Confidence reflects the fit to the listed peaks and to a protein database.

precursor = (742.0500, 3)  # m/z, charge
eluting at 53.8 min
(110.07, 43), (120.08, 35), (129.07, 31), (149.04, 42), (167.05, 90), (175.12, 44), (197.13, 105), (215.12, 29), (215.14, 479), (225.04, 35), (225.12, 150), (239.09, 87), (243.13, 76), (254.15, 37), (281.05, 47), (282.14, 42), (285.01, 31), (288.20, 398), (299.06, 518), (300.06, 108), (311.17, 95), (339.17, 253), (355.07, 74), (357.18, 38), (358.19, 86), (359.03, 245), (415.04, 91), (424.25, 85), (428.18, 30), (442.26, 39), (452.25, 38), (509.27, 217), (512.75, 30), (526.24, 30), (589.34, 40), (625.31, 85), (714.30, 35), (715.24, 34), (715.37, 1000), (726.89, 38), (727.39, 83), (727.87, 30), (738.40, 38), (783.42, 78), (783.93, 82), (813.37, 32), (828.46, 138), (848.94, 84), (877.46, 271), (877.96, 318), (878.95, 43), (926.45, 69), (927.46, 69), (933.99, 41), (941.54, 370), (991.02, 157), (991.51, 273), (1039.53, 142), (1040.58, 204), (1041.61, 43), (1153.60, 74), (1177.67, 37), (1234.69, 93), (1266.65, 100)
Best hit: ELGGLGMLSMGHVLIPQSDLR as its M+1 isotope
Confidence: 90%
Formula: C96H163N27O29S2 | Monoisotopic mass: 2222.1551 Da | Matched intensity: 63% | Bonds covered: 13 of 20 | Protein: Pre-mRNA-processing-splicing factor 8 (PRPF8, Q6P2Q9) | Measured neutral mass: 2223.128 Da (M+1 peak) | Order taken from the database: E1-L2, S9-M10, H12-V13, P16-D19
What each peak is:
(110.07, 43) [H immonium], (120.08, 35) [?], (129.07, 31) [?], (149.04, 42) [?], (167.05, 90) [?], (175.12, 44) [y1], (197.13, 105) [?], (215.12, 29) [?], (215.14, 479) [a2], (225.04, 35) [?], (225.12, 150) [b2-18], (239.09, 87) [?], (243.13, 76) [b2], (254.15, 37) [?], (281.05, 47) [?], (282.14, 42) [b3-18], (285.01, 31) [?], (288.20, 398) [y2], (299.06, 518) [?], (300.06, 108) [?], (311.17, 95) [?], (339.17, 253) [b4-18], (355.07, 74) [?], (357.18, 38) [b4], (358.19, 86) [y6^2], (359.03, 245) [?], (415.04, 91) [?], (424.25, 85) [?], (428.18, 30) [internal PQSD], (442.26, 39) [?], (452.25, 38) [b5-18], (509.27, 217) [b6-18], (512.75, 30) [?], (526.24, 30) [?], (589.34, 40) [y10^2], (625.31, 85) [?], (714.30, 35) [?], (715.24, 34) [?], (715.37, 1000) [y6], (726.89, 38) [y13^2], (727.39, 83) [y13^2 13C], (727.87, 30) [?], (738.40, 38) [?], (783.42, 78) [y14^2], (783.93, 82) [y14^2 13C], (813.37, 32) [?], (828.46, 138) [y7], (848.94, 84) [y15^2], (877.46, 271) [y16^2], (877.96, 318) [y16^2 13C], (878.95, 43) [?], (926.45, 69) [?], (927.46, 69) [?], (933.99, 41) [y17^2], (941.54, 370) [y8], (991.02, 157) [y19^2], (991.51, 273) [y19^2 13C], (1039.53, 142) [?], (1040.58, 204) [?], (1041.61, 43) [?], (1153.60, 74) [?], (1177.67, 37) [y10], (1234.69, 93) [y11], (1266.65, 100) [?]

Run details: Sample from Homo sapiens. The enzyme used for digestion was trypsin. Fragmentation: HCD.